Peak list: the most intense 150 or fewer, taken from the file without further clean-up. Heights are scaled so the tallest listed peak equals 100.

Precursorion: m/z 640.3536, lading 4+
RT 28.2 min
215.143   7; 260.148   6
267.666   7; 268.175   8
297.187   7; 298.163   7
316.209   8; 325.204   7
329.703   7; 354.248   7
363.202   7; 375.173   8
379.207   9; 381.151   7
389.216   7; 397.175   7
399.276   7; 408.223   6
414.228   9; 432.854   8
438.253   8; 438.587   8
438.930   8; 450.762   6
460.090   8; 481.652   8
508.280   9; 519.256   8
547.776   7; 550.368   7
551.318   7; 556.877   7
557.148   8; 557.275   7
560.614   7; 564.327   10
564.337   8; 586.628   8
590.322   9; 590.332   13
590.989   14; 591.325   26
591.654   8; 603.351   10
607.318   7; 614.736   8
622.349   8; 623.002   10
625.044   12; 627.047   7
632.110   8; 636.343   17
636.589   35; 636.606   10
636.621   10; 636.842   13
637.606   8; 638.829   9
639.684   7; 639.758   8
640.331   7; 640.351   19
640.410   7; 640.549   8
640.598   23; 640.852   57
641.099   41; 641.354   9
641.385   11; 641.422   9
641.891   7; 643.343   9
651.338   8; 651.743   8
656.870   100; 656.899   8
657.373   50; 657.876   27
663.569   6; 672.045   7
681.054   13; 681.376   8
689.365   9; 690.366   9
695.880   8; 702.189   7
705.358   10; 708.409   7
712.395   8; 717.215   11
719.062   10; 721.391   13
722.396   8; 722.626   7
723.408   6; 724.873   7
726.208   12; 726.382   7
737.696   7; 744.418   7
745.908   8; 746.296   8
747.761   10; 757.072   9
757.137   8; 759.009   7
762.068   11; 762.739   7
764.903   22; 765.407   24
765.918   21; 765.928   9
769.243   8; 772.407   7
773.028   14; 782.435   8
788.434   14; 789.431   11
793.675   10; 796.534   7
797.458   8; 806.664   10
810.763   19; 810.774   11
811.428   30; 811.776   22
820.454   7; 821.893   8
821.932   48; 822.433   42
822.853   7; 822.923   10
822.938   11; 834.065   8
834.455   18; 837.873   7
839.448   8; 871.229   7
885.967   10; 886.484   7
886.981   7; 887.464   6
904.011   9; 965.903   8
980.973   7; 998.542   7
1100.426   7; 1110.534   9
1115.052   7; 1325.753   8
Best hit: KFQDLGVKNSEPAARLVDSLSQR (90%)
Modified residues: none
Formula: C110H184N34O36
Precursor mass error: +9.4 ppm
Intensity explained: 37%
Bond coverage: 11 of 22
Protein's organism: Mus musculus
Neutral mass: 2557.385 Da
Assigned peaks: 656.87: y(12)^2 | 640.85: p^4 13C2 | 657.37: y(12)^2 13C | 821.93: y(15)^2 | 822.43: y(15)^2 13C | 641.10: p^4 13C3 | 657.88: y(12)^2 13C2 | 591.33: y(16)^3 13C | 765.41: y(14)^2 13C | 640.60: p^4 13C | 764.90: y(14)^2 | 810.76: y(22)^3 | 640.35: p^4 | 788.43: b(7) | 590.99: y(16)^3 | 721.39: y(13)^2 | 822.94: y(15)^2 13C2 | 789.43: b(7) 13C | 885.97: y(16)^2 | 719.06: y(20)^3 | 705.36: y(6) | 689.37: b(6) | 590.32: y(5) | 591.65: y(16)^3 13C2 | 712.40: y(13)-18^2 | 519.26: b(4) | 438.25: y(12)^3 | 438.59: y(12)^3 13C

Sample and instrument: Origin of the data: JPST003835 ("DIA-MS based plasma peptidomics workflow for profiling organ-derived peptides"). Sample from Mus musculus. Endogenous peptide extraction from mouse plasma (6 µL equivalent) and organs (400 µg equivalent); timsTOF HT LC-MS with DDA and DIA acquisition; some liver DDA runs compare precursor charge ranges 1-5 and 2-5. The sample: material: kidney; extract: endogenous peptide extract. The experiment did not involve protease digestion of the sample. The measurements were made on timsTOF HT.